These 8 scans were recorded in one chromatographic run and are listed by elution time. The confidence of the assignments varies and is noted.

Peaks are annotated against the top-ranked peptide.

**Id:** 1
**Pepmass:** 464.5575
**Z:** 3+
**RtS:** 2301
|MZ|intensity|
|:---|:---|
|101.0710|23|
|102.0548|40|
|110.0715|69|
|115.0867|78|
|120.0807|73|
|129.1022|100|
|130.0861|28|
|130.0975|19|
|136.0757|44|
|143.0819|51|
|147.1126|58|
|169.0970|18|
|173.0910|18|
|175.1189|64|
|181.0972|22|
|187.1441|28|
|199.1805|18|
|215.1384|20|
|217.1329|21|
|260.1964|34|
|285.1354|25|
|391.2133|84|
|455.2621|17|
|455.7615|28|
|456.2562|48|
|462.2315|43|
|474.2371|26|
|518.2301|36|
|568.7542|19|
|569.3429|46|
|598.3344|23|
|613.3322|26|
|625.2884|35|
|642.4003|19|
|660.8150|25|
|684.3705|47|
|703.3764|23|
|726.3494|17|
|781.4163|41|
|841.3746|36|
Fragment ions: 175.1189 y1 +R, 462.2315 y4 +SAE, 625.2884 y5 +Y, 726.3494 y6 +T, 841.3746 y7 +D, 518.2301 y8++ +H(+57.02), 568.7542 y9++ +T, 660.8150 y11++ +AL, 143.0819 b2 +AA, 115.0867 a2, 102.0548 E immonium, 110.0715 H immonium, 136.0757 Y immonium
Shortlist:
  AALTH(+57.02)DTYSAER 0.75

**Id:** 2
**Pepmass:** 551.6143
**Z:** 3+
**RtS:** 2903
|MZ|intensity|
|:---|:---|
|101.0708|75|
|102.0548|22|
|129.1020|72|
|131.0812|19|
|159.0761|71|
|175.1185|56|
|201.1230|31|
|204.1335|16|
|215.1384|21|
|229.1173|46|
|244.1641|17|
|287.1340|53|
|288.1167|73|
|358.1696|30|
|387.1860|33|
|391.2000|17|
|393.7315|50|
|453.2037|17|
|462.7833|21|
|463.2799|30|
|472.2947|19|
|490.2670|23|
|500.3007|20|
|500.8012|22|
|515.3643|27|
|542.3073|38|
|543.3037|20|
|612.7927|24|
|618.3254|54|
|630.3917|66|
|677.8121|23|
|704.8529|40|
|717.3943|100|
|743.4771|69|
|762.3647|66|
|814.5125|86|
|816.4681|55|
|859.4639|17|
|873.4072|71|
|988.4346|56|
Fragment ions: 175.1185 y1 +R, 393.7315 y7++, 612.7927 y10++ +YC(+57.02)D, 704.8529 y12++ +AL, 762.3647 y13++ +D
Shortlist:
  KDALYC(+57.02)DAPSSLRR picked at isotope +1 0.90

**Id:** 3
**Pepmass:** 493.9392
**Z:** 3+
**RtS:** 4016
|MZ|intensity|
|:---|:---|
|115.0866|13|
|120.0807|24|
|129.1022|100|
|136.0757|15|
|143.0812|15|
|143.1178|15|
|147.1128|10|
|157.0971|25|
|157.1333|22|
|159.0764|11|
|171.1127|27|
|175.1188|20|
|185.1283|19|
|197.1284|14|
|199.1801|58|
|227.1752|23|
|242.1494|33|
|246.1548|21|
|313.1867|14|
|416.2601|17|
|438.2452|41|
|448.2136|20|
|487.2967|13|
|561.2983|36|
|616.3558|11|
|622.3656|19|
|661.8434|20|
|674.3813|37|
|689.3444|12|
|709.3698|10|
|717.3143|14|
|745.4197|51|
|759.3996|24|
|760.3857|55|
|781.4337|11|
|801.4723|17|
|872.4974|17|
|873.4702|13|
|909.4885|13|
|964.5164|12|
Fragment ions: 147.1128 y1 +K, 438.2452 y4 +PHG, 622.3656 y6 +AI, 964.5164 y10, 171.1127 b2 +LG, 129.1022 y1-H2O, 143.1178 a2
Shortlist:
  LGSTGVGN(+0.98)GIAIPHGK picked at isotope +1 0.70

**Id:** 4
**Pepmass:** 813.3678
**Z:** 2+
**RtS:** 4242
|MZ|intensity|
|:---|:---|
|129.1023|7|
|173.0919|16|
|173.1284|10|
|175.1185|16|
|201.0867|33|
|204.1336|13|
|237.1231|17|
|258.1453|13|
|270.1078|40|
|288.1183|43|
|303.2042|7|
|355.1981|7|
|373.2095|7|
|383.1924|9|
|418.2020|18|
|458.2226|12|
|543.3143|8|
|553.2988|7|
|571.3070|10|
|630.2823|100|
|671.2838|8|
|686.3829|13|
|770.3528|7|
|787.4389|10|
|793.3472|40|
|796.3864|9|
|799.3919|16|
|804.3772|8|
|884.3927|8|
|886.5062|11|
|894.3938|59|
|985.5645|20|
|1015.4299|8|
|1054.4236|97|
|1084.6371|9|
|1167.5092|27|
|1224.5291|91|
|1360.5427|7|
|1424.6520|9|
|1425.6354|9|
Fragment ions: 175.1185 y1 +R, 418.2020 y3 +NE, 630.2823 y5 +PD, 793.3472 y6 +Y, 894.3938 y7 +T, 1054.4236 y8 +C(+57.02), 1167.5092 y9 +L, 1224.5291 y10 +G, 1424.6520 y12 +SL, 201.0867 b2 +AE, 288.1183 b3 +S, 458.2226 b5 +LG, 571.3070 b6 +L, 270.1078 b3-H2O, 383.1924 b4-H2O, 553.2988 b6-H2O, 173.0919 a2, 543.3143 a6, 258.1453 SLG internal
Shortlist:
  AESLGLC(+57.02)TYPDNER picked at isotope +1 0.99

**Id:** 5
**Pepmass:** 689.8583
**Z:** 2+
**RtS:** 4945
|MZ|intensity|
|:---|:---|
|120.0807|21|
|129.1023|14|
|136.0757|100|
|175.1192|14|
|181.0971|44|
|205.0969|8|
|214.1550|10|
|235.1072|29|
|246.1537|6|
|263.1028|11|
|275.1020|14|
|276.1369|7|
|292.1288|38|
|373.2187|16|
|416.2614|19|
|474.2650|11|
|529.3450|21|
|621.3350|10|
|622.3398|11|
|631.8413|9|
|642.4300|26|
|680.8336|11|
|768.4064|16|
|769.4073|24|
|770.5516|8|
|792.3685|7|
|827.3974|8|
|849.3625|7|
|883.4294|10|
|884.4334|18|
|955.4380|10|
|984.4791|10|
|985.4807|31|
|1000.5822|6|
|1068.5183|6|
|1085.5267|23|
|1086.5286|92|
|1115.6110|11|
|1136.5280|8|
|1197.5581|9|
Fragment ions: 175.1192 y1 +R, 246.1537 y2 +A, 416.2614 y4 +AV, 529.3450 y5 +I, 642.4300 y6 +L, 1000.5822 y9 +DDK, 1115.6110 y10 +D, 631.8413 y11++ +F, 263.1028 b2 +DF, 849.3625 b7, 235.1072 a2, 120.0807 F immonium
Shortlist:
  DFDDDKLIAVAR picked at isotope +1 0.99

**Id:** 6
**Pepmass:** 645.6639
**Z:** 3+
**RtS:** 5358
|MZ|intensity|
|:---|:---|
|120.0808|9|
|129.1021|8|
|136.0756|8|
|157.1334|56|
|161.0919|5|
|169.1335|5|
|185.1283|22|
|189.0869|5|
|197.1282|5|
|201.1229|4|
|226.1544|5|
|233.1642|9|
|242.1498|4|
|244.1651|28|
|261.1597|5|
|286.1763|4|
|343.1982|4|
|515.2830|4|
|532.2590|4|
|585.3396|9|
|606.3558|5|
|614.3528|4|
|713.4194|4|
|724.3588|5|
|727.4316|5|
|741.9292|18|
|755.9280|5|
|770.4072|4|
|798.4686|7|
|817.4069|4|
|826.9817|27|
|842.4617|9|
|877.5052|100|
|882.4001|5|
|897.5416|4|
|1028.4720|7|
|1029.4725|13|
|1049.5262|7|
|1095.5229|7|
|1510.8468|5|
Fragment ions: 244.1651 y2 +PK, 770.4072 y6, 724.3588 y12++, 817.4069 y14++ +SV, 189.0869 b2 +ST, 129.1021 y1-H2O, 226.1544 y2-H2O, 161.0919 a2, 136.0756 Y immonium
Shortlist:
  STLSVN(+0.98)GKDYVYYSLPK 0.85

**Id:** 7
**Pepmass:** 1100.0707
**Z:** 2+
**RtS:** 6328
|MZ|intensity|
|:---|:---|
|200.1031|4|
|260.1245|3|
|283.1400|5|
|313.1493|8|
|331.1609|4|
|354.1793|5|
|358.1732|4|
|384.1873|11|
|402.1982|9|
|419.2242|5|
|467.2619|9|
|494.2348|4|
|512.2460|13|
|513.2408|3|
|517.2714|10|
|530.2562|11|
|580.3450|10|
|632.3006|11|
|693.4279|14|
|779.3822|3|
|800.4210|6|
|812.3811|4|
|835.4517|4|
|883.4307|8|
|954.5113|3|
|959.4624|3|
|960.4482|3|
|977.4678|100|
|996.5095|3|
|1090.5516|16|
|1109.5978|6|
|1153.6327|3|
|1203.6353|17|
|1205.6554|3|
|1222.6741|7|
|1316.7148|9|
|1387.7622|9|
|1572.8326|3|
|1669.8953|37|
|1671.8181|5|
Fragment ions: 517.2714 y6, 632.3006 y7 +N(+0.98), 977.4678 y10 +PTF, 1090.5516 y11 +I, 1203.6353 y12 +L, 1316.7148 y13 +I, 1387.7622 y14 +A, 1572.8326 y16 +GQ, 1669.8953 y17 +P, 835.4517 y17++, 260.1245 b3 +TAS, 331.1609 b4 +A, 402.1982 b5 +A, 530.2562 b6 +Q, 812.3811 b9 +PGQ, 883.4307 b10 +A, 996.5095 b11 +I, 1109.5978 b12 +L, 1222.6741 b13 +I, 959.4624 y10-H2O, 960.4482 y10-NH3, 313.1493 b4-H2O, 384.1873 b5-H2O, 512.2460 b6-H2O, 1205.6554 b13-NH3, 200.1031 AQ internal, 283.1400 QPG internal, 354.1793 AQPG internal, 358.1732 SAAQ internal, 467.2619 PGQAI internal, 580.3450 PGQAIL internal
Shortlist:
  TASAAQPGQAILIPTFN(+0.98)GGNAAK 0.98

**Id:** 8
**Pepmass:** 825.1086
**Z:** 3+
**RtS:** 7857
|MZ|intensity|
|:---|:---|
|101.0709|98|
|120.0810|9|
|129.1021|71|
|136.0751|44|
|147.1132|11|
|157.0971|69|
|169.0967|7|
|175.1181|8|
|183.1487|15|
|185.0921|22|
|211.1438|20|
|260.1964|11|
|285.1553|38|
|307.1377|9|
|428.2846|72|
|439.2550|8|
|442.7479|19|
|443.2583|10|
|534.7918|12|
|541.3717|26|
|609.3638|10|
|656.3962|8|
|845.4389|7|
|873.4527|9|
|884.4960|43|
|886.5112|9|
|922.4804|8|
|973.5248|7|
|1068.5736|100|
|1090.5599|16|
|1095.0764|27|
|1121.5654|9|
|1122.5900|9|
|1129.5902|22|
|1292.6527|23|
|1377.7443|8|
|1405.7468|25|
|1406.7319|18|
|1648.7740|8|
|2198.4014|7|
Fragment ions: 147.1132 y1 +K, 260.1964 y2 +I, 428.2846 y4 +PA, 541.3717 y5 +I, 656.3962 y6 +D, 884.4960 y8 +PM, 442.7479 y8++, 1068.5736 y10 +PS, 534.7918 y10++, 1095.0764 y20++, 157.0971 b2 +GV, 285.1553 b3 +Q, 1129.5902 b11, 1292.6527 b12 +Y, 1405.7468 b13 +L, 129.1021 a2, 1377.7443 a13, 169.0967 PA internal, 183.1487 PL-CO internal, 185.0921 PS internal, 211.1438 PL internal, 101.0709 Q immonium, 136.0751 Y immonium
Shortlist:
  GVQPLLDAVVDYLPSPMDIPAIK, carrying a sodium ion in place of a proton (+21.982 Da) at an undetermined site 0.90

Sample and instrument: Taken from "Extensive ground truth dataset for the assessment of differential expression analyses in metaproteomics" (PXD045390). The protease here was trypsin. Fragmentation: HCD; instrument: Orbitrap Exploris 480.